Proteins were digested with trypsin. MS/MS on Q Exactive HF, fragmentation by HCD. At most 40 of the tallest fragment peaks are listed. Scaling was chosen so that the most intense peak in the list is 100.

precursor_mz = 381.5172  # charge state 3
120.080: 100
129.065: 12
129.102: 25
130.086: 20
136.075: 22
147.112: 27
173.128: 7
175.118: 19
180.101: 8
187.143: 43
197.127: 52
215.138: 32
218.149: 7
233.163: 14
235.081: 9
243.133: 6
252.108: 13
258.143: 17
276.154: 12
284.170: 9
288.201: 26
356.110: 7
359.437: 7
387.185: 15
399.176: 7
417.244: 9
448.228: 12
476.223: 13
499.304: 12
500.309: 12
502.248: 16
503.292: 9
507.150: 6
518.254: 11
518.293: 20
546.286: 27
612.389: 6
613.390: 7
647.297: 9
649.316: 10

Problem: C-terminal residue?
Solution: The residue is lysine (K).

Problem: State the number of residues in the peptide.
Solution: It has 9 residues.

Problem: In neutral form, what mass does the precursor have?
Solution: 1141.530 Da, calculated as (m/z − 1.00728) × 3.

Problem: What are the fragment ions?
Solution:
  120.080 imm F
  215.138 a2
  147.112 y1
  129.102 y1-H2O
  130.086 y1-NH3
  258.143 y2-H2O
  502.248 y4
  387.185 y3-H2O
  476.223 b4-H2O
  276.154 y2
  649.316 y5
  399.176 internal NHF
  243.133 b2

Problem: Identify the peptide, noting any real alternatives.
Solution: ELNHFPEEK 99%

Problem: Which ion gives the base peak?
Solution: The ion at m/z 120.080 is imm F, corresponding to the immonium ion of phenylalanine.

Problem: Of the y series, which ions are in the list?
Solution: y1, y2, y4 and y5.

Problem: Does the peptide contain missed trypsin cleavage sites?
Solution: None were missed.

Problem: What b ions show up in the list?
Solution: b2.